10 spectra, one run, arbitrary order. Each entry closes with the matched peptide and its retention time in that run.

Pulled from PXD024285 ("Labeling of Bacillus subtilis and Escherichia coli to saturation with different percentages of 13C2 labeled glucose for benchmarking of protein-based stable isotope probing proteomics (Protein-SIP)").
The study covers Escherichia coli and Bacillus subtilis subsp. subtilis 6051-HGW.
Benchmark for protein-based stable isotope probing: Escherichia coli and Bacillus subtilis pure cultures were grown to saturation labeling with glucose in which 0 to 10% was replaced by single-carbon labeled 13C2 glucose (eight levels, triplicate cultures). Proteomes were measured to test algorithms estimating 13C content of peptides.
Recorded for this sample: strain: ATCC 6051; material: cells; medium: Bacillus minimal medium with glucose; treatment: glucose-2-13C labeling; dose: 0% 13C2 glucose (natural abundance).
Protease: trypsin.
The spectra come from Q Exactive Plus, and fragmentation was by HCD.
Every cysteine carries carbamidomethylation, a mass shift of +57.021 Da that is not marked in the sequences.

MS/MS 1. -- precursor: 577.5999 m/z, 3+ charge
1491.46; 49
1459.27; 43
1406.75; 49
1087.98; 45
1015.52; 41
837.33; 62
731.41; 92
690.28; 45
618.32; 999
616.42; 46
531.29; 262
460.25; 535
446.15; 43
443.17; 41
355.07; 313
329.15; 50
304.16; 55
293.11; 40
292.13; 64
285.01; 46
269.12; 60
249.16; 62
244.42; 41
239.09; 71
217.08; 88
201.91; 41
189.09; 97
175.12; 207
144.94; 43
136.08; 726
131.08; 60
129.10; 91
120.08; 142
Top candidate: SENDVYEYLSAGVER (confidence 0.99)
Matched peaks: immonium Y = 136.08 | y1 = 175.12 | a2 = 189.09 | b2 = 217.08 | internal-YE = 293.11 | y2 = 304.16 | internal-NDV = 329.15 | b4 = 446.15 | y4 = 460.25 | y5 = 531.29 | y6 = 618.32 | b6-H2O = 690.28 | y7 = 731.41 | b7 = 837.33
Retention time: 86.3 min

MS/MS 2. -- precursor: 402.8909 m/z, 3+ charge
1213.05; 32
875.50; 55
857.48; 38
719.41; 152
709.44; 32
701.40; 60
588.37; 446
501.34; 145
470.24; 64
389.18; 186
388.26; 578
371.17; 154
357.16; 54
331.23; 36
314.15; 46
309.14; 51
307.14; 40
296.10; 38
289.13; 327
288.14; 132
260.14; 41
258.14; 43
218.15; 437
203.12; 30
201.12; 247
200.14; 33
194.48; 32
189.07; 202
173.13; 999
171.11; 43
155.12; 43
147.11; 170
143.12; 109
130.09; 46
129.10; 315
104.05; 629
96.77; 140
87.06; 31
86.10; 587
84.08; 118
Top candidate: SIMGVMSLGIAK (confidence 0.99)
Matched peaks: immonium K-NH3 = 84.08 | immonium L/I = 86.10 | immonium M = 104.05 | y1-H2O = 129.10 | y1-NH3 = 130.09 | internal-LG-CO = 143.12 | y1 = 147.11 | internal-LG = 171.11 | a2 = 173.13 | internal-MG = 189.07 | y2-H2O = 200.14 | b2 = 201.12 | y2 = 218.15 | internal-SLG = 258.14 | internal-MGV = 288.14 | b3-H2O = 314.15 | y3 = 331.23 | b4-H2O = 371.17 | y4 = 388.26 | b4 = 389.18 | b5-H2O = 470.24 | y5 = 501.34 | y6 = 588.37 | y7-H2O = 701.40 | y7 = 719.41 | y9-H2O = 857.48 | y9 = 875.50
Retention time: 91.4 min

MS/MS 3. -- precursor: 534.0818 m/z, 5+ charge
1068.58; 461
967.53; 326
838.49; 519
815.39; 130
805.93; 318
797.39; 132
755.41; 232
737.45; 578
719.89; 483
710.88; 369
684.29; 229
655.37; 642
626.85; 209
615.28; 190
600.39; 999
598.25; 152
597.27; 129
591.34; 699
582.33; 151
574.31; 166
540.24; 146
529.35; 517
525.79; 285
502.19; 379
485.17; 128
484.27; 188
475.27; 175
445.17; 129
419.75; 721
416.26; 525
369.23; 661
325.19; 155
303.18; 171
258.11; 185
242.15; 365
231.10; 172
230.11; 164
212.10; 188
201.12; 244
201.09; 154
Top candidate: NSQDGISLIQTAEGALTETHAILQR (confidence 0.99)
Matched peaks: internal-AE = 201.09 | internal-IS = 201.12 | internal-QT-H2O = 212.10 | internal-QT = 230.11 | internal-TE = 231.10 | internal-IQ = 242.15 | internal-AEG = 258.11 | y2 = 303.18 | y6^2 = 369.23 | y3 = 416.26 | y7^2 = 419.75 | b4 = 445.17 | y8-H2O^2 = 475.27 | y8^2 = 484.27 | b5-NH3 = 485.17 | b5 = 502.19 | y9-H2O^2 = 525.79 | y4 = 529.35 | y10-H2O^2 = 582.33 | y10^2 = 591.34 | b6-H2O = 597.27 | b6-NH3 = 598.25 | y5 = 600.39 | b6 = 615.28 | y11^2 = 626.85 | y12^2 = 655.37 | b7-H2O = 684.29 | y13-H2O^2 = 710.88 | y13^2 = 719.89 | y6 = 737.45 | y14^2 = 755.41 | b8-H2O = 797.39 | y15^2 = 805.93 | b8 = 815.39 | y7 = 838.49 | y8 = 967.53 | y9 = 1068.58
Retention time: 110.6 min

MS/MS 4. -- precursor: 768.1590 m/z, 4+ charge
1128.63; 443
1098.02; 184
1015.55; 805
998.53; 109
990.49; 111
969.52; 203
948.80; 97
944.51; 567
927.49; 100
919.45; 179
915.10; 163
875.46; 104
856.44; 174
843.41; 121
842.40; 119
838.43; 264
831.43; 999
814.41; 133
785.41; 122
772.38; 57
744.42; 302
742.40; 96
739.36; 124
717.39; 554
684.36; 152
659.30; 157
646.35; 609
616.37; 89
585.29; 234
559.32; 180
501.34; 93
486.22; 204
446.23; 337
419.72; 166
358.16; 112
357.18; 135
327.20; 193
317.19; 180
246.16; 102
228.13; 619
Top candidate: NIEEVVTAISNISDQTNLLALNASIEAAR (confidence 0.99)
Matched peaks: b2 = 228.13 | y2 = 246.16 | y3 = 317.19 | b3 = 357.18 | internal-EEV = 358.16 | y4 = 446.23 | b4 = 486.22 | y5 = 559.32 | b5 = 585.29 | y6 = 646.35 | b6 = 684.36 | y7 = 717.39 | b7 = 785.41 | y8-NH3 = 814.41 | y8 = 831.43 | b8-H2O = 838.43 | b8 = 856.44 | y9-NH3 = 927.49 | y9 = 944.51 | b9 = 969.52 | y10 = 1015.55 | y11 = 1128.63
Retention time: 121.4 min

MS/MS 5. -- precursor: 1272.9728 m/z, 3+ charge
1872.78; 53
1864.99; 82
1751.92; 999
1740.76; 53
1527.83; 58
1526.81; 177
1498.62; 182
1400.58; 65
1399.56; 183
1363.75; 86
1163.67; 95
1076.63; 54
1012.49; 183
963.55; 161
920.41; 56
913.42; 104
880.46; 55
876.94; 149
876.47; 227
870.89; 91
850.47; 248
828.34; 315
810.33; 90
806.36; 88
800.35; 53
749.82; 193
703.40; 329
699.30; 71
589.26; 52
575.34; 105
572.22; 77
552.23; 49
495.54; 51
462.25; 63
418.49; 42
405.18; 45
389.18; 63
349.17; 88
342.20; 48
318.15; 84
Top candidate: TASYEFEPSEEEVLEVLLPQYAESLIFGALLDSK (confidence 0.99)
Matched peaks: internal-EVL = 342.20 | y3 = 349.17 | internal-PQY = 389.18 | b4-H2O = 405.18 | y4 = 462.25 | b5 = 552.23 | internal-PSEEE = 572.22 | y5 = 575.34 | internal-PQYAE = 589.26 | b6 = 699.30 | y7 = 703.40 | a7 = 800.35 | b7-H2O = 810.33 | b7 = 828.34 | y8 = 850.47 | y16^2 = 876.47 | y9 = 963.55 | y10 = 1076.63 | y11 = 1163.67 | y13 = 1363.75 | b12 = 1399.56 | b13 = 1498.62 | y14 = 1526.81 | b15 = 1740.76 | y16 = 1751.92 | y17 = 1864.99
Retention time: 130.4 min

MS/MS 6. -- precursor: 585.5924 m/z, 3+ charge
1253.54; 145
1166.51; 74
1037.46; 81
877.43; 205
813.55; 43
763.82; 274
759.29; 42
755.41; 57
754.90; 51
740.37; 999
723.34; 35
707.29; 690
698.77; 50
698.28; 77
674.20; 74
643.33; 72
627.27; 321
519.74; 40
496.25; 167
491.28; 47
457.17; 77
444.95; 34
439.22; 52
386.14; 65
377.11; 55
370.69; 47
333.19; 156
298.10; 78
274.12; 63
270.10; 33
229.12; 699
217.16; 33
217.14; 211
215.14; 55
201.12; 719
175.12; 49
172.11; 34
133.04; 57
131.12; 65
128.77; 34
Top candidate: VEICSECHPFYTGR (confidence 0.99)
Matched peaks: immonium C(cam) = 133.04 | y1 = 175.12 | a2 = 201.12 | b2 = 229.12 | internal-CH-CO = 270.10 | internal-IC = 274.12 | internal-CH = 298.10 | y3 = 333.19 | y6^2 = 370.69 | internal-CSE = 377.11 | y7^2 = 439.22 | y4 = 496.25 | y10^2 = 627.27 | y5 = 643.33 | y11-H2O^2 = 698.28 | y11-NH3^2 = 698.77 | y11^2 = 707.29 | y6-NH3 = 723.34 | y6 = 740.37 | y12^2 = 763.82 | y7 = 877.43 | y8 = 1037.46 | y9 = 1166.51 | y10 = 1253.54
Retention time: 59.0 min

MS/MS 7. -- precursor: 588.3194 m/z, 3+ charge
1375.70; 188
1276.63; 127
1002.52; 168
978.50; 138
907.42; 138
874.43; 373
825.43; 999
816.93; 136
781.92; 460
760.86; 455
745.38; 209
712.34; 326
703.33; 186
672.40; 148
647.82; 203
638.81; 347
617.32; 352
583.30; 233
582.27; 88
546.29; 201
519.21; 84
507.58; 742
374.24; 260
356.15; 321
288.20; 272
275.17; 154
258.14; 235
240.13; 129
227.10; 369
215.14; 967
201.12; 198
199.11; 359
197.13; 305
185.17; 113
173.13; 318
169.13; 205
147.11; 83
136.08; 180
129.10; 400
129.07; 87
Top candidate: ISGSNRYELAANIVQK (confidence 0.99)
Matched peaks: y1-H2O = 129.10 | immonium Y = 136.08 | y1 = 147.11 | a2 = 173.13 | b2 = 201.12 | b3-H2O = 240.13 | b3 = 258.14 | y2 = 275.17 | y3 = 374.24 | b12^2 = 638.81 | y6 = 672.40 | y14^2 = 781.92 | y15-NH3^2 = 816.93 | y15^2 = 825.43 | b8 = 907.42 | b9-H2O = 1002.52 | b12 = 1276.63
Apparently also in the isolation window: EIPEEYKEQAEELR (3+), giving y2 = 288.20 | y4 = 546.29 | y5 = 617.32 | y6 = 745.38 | y7 = 874.43
Retention time: 59.5 min

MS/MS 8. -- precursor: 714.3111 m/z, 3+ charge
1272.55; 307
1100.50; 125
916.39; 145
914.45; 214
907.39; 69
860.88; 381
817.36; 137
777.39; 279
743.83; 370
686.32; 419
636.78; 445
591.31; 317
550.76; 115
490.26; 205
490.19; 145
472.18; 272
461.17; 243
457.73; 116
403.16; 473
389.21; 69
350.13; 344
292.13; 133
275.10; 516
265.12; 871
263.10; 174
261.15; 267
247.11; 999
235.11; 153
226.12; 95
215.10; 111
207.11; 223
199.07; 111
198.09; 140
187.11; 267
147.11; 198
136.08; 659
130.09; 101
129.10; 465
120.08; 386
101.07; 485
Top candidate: EYQSFDVGDADHWTTQNK (confidence 0.99)
Matched peaks: immonium Q = 101.07 | immonium F = 120.08 | y1-H2O = 129.10 | y1-NH3 = 130.09 | immonium Y = 136.08 | y1 = 147.11 | internal-DV-CO = 187.11 | internal-SF-CO = 207.11 | internal-DV = 215.10 | internal-SF = 235.11 | y2 = 261.15 | internal-FD = 263.10 | a2 = 265.12 | b2-H2O = 275.10 | internal-YQ = 292.13 | internal-SFD = 350.13 | y3 = 389.21 | b3-H2O = 403.16 | y7^2 = 457.73 | b4-H2O = 490.19 | y4 = 490.26 | y9^2 = 550.76 | y5 = 591.31 | y11^2 = 636.78 | y12^2 = 686.32 | y13^2 = 743.83 | y6 = 777.39 | y14^2 = 817.36 | y15^2 = 860.88 | y7 = 914.45 | y16-NH3^2 = 916.39 | y9 = 1100.50 | y11 = 1272.55
Retention time: 70.1 min

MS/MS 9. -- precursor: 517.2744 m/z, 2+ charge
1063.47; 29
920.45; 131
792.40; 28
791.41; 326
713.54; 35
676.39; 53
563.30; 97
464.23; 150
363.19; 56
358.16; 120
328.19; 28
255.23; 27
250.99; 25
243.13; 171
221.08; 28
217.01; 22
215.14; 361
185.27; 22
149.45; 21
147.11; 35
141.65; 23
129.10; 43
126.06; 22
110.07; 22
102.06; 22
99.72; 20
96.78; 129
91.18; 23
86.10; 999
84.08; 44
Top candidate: IEDIVTSEK (confidence 0.99)
Matched peaks: immonium K-NH3 = 84.08 | immonium L/I = 86.10 | immonium E = 102.06 | y1-H2O = 129.10 | y1 = 147.11 | a2 = 215.14 | b2 = 243.13 | internal-DIV = 328.19 | b3 = 358.16 | y3 = 363.19 | y4 = 464.23 | y5 = 563.30 | y6 = 676.39 | y7 = 791.41 | y8 = 920.45
Retention time: 50.1 min

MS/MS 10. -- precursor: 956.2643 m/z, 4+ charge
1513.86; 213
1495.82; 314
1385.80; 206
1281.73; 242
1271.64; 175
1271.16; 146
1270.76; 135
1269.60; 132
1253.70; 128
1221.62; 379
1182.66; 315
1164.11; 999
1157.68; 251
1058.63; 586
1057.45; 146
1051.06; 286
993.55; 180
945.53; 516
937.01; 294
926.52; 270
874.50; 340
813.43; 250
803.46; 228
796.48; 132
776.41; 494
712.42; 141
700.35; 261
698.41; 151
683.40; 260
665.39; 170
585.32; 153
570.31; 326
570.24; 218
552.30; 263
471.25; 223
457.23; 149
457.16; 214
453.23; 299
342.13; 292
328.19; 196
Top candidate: EILDVIIKEEVVDPEDIDMLQDLVLAATNEALKK (confidence 0.99)
Matched peaks: internal-LDV = 328.19 | internal-DPE = 342.13 | b4-H2O = 453.23 | internal-DPED = 457.16 | internal-EEVV = 457.23 | b4 = 471.25 | b5-H2O = 552.30 | internal-PEDID = 570.24 | b5 = 570.31 | b6-H2O = 665.39 | b6 = 683.40 | y21^3 = 776.41 | b7 = 796.48 | y7 = 803.46 | y8 = 874.50 | y17^2 = 937.01 | y9 = 945.53 | y18^2 = 993.55 | y19^2 = 1051.06 | y10 = 1058.63 | y11 = 1157.68 | y21^2 = 1164.11 | b10 = 1182.66 | y22^2 = 1221.62 | y12 = 1270.76 | y23^2 = 1271.16 | b11 = 1281.73 | y13 = 1385.80 | b13 = 1495.82 | y14 = 1513.86
Retention time: 122.9 min